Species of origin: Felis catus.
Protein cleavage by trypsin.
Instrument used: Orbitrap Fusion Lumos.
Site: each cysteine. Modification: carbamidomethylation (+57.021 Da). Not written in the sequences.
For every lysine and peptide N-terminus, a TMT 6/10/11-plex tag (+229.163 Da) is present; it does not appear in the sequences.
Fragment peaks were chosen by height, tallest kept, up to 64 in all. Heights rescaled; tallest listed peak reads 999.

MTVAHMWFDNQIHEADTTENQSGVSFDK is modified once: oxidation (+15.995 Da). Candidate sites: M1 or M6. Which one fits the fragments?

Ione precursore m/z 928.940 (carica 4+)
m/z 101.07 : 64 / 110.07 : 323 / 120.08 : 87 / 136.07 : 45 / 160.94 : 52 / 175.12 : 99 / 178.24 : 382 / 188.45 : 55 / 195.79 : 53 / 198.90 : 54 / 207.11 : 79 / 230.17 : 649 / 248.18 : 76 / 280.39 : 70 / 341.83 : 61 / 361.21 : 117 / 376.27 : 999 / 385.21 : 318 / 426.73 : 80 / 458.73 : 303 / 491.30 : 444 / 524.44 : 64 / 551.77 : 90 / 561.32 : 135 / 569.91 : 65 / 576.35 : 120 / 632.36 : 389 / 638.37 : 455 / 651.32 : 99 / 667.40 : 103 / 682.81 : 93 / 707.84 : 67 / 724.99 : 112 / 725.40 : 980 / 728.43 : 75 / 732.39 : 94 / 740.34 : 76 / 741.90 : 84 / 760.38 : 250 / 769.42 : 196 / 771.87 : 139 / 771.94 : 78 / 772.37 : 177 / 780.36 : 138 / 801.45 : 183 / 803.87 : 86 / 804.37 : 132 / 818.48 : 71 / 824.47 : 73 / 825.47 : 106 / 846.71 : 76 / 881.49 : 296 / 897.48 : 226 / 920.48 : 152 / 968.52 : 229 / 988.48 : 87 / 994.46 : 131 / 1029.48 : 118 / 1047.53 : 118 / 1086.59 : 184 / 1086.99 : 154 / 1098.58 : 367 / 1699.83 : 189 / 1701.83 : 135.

The site is M6: MTVAHM(ox)WFDNQIHEADTTENQSGVSFDK. Evidence: b(5)^2+ at 385.21, b(4) at 632.36 and b(5) at 769.42. Fits M6. Does not fit M1.

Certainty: 99%
Identified fragments:
101.07: immonium Q
110.07: immonium H
120.08: immonium F
230.17: intact tag
361.21: b(1)
376.27: y(1)
385.21: b(5)^2+
458.73: b(6)^2+
491.30: y(2)
551.77: b(7)^2+
561.32: b(3)
632.36: b(4)
638.37: y(3)
682.81: b(9)^2+
725.40: y(4)
769.42: b(5)
803.87: b(11)^2+
804.37: b(11)^2+ iso1
824.47: y(5)
881.49: y(6)
968.52: y(7)